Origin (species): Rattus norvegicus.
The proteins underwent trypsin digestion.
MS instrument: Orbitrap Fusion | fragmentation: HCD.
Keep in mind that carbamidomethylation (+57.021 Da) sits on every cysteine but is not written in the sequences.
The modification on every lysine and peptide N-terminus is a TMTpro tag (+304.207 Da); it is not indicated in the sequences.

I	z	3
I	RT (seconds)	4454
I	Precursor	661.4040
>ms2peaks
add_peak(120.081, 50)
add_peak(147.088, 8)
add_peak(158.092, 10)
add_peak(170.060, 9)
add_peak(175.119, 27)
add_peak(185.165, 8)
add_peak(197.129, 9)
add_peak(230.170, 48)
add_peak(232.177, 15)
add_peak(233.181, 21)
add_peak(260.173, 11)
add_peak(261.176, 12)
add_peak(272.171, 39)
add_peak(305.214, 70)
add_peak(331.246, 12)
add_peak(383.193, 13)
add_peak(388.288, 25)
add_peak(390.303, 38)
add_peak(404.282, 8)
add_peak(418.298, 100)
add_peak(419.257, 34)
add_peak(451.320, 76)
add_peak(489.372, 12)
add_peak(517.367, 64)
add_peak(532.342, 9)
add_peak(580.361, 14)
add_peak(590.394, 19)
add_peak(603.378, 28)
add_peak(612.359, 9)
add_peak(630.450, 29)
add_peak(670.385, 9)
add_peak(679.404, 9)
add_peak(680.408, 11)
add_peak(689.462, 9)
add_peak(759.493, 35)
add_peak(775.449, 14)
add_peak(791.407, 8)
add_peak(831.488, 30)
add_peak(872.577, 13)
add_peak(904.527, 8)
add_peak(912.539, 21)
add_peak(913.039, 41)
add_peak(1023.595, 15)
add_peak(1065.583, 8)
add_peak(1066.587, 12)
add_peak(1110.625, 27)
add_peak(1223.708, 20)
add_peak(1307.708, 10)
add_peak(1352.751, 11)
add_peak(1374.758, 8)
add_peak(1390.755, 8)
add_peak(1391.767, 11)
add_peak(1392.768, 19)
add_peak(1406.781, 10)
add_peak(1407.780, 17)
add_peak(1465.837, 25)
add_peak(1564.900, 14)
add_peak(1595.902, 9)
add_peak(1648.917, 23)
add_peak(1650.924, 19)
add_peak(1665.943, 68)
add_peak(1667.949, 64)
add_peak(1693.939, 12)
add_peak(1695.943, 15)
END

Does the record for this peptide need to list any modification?
The answer is no.

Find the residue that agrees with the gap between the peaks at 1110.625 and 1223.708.
The peaks are 113.083 apart, matching leucine or isoleucine (L/I) with residue mass 113.084.

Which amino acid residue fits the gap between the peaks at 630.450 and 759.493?
Observed difference: 129.043. Matching residue: glutamate (E). Residue mass: 129.043.

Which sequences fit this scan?
LVLELSGEMVRK (99%)

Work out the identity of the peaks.
305.214 -> cleaved tag, 390.303 -> a1+, 418.298 -> b1+, 451.320 -> y1+, 489.372 -> a2+, 517.367 -> b2+, 590.394 -> y2-NH3+, 612.359 -> y8++, 630.450 -> b3+, 689.462 -> y3-NH3+, 759.493 -> b4+, 872.577 -> b5+, 1023.595 -> y6+, 1110.625 -> y7+, 1223.708 -> y8+, 1352.751 -> y9+, 1465.837 -> y10+, 1564.900 -> y11+

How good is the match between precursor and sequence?
m/z calculated: 661.4036. Resulting error: +0.5 ppm.

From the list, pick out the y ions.
y1, y6, y7, y8, y9, y10 and y11.